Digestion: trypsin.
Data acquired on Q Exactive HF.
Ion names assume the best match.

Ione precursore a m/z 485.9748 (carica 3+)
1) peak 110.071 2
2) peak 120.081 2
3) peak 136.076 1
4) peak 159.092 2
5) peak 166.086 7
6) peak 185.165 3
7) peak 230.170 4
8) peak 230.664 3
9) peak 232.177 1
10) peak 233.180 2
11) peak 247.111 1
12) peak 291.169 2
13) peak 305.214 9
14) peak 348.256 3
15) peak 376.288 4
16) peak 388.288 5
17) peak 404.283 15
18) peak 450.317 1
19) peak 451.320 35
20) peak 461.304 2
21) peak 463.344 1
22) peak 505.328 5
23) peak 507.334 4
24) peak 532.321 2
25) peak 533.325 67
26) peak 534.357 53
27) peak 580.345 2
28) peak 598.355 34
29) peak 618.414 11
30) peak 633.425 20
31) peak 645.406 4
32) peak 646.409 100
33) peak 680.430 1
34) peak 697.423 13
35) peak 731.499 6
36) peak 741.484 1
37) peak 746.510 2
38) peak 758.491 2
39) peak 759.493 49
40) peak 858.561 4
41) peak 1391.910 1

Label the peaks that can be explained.
- b3, 646.409
- b2, 533.325
- y2-CH4SO, 534.357
- b4, 759.493
- y1, 451.320
- y2, 598.355
- y3-CH4SO, 633.425
- b1, 404.283
- y3, 697.423
- a3, 618.414
- cleaved tag, 305.214
- a4, 731.499
- a2, 505.328
- a1, 376.288
- b5, 858.561
- y4-CH4SO, 746.510
- y2-NH3²⁺, 291.169
- y2-H2O, 580.345
- int. VM(ox), 247.111
- b4-H2O, 741.484

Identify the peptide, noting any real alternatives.
  (tmtpro)-VELLVM(ox)K(tmtpro) [0.99]

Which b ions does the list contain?
b1, b2, b3, b4 and b5.

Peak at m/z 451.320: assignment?
The m/z 451.320 peak is y1, meaning the last residue (K), charge 1+.